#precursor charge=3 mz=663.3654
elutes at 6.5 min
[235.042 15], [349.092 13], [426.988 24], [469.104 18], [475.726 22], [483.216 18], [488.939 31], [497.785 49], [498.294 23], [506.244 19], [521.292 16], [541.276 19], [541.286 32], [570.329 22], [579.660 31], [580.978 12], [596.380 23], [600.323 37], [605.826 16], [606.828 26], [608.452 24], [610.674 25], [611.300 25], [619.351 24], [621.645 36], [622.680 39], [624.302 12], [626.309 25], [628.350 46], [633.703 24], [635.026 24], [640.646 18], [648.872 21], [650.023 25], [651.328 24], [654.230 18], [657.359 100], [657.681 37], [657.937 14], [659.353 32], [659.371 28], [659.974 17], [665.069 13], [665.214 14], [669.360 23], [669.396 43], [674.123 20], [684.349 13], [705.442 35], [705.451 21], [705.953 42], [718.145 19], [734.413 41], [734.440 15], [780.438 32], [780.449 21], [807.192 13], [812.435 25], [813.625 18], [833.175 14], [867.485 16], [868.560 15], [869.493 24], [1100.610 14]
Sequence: ARSYKKMESKKRELFS
Estimated probability: 90%
Mods: none
Molecular formula: C87H146N26O25S
Error: +3.5 ppm
Backbone bonds with an ion: 4 of 15
Source protein: Thiol S-methyltransferase TMT1B (Tmt1b, Q9DD20)
Position in protein: 45-60
Residues the ladder does not order: A1-K6, M7-E8, R12-S16
Assignments:
ion	m/z
y8²⁺	497.785
b9²⁺	541.276
p-H2O³⁺	657.359
p-NH3³⁺	657.681
b11²⁺	669.360
b6	734.440

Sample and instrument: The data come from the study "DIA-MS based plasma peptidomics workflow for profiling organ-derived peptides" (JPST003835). The origin of the sample is Mus musculus. Sample conditions: material: liver; extract: endogenous peptide extract. No protease step here; the peptides were measured undigested. Instrument for these spectra: timsTOF HT.